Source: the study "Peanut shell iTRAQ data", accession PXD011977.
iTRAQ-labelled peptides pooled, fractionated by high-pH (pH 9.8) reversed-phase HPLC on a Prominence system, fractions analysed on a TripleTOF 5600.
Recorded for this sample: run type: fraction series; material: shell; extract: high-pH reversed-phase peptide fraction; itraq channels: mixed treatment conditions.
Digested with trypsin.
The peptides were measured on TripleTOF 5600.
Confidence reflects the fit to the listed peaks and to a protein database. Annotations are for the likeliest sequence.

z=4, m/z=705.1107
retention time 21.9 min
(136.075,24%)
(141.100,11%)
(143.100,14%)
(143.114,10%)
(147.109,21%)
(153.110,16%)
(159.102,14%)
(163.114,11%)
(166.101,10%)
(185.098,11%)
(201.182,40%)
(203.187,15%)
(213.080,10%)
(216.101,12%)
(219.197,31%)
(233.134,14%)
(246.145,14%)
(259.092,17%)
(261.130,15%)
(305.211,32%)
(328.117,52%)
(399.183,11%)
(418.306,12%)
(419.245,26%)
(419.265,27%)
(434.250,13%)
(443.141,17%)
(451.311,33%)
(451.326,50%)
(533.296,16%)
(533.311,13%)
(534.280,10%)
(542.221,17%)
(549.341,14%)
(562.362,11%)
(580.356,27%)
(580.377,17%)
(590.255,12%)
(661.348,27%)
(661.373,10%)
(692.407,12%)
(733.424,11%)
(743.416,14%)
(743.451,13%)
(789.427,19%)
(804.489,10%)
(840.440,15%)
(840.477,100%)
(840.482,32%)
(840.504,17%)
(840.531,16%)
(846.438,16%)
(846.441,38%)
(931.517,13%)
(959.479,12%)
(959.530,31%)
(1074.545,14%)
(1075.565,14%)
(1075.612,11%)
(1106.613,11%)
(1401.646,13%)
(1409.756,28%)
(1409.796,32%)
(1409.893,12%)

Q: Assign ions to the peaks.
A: y1 = 451.311, y2 = 580.356, y3 = 743.416, y4 = 840.477, b2 = 533.296, b3 = 661.348, b4 = 789.427, b5 = 846.438, b6 = 959.530, b7 = 1074.545, b10 = 1401.646, a6 = 931.517, internal DPDD = 443.141, immonium Y = 136.075, whole tag = 305.211

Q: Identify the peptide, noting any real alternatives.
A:
  [+304.2054]-NNQQGIDPDDVYSQVPYEK[+304.2054], 99%

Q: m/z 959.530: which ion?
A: m/z 959.530 is due to b6, that is, the first 6 residues (NNQQGI), charge 1+.

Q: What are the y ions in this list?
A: y1, y2, y3 and y4.

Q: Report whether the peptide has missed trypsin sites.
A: No, none.